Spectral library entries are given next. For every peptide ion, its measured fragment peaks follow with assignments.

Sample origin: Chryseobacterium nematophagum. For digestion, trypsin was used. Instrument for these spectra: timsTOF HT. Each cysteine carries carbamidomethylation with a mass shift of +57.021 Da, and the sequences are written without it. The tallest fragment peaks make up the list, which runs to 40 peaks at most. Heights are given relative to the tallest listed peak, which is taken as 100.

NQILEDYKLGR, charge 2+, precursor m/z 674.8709
• 243.108; 10 b2
• 276.134; 6
• 342.212; 6
• 356.193; 14 b3
• 554.320; 7
• 567.288; 6
• 609.833; 7
• 611.312; 8
• 636.380; 22 y5
• 666.850; 10
• 676.852; 21
• 710.377; 5
• 751.412; 23 y6
• 765.370; 7
• 765.394; 10
• 837.331; 6
• 848.465; 17
• 857.439; 7
• 864.450; 13
• 880.448; 36 y7
• 881.467; 12
• 907.376; 5
• 908.395; 8
• 909.381; 9
• 921.511; 6
• 961.511; 7
• 979.398; 13
• 979.419; 23
• 993.536; 32 y8
• 993.548; 9
• 1004.515; 7 b8
• 1074.578; 32
• 1106.626; 24 y9
• 1162.625; 5
• 1163.545; 5
• 1243.673; 6
• 1285.727; 24
• 1314.682; 9
• 1331.716; 11
• 1348.719; 100 p
Estimated confidence: 0.99

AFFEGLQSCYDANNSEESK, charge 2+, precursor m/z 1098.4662
• 363.188; 2 y3
• 492.232; 1 y4
• 495.225; 2 b4
• 552.245; 2 b5
• 579.260; 3 y5
• 637.338; 2 a6
• 646.318; 2
• 665.330; 8 b6
• 693.307; 3 y6
• 793.389; 8 b7
• 807.351; 3 y7
• 878.387; 3 y8
• 880.423; 4 b8
• 993.412; 3 y9
• 1040.450; 1 b9
• 1156.475; 3 y10
• 1203.500; 1
• 1316.507; 3 y11
• 1403.531; 3 y12
• 1403.551; 2
• 1531.597; 2 y13
• 1644.686; 1 y14
• 1701.706; 2 y15
• 1830.745; 3 y16
• 1977.822; 5 y17
• 2160.877; 2
• 2177.904; 14
• 2195.923; 100 p
• 2197.010; 1
Estimated confidence: 0.99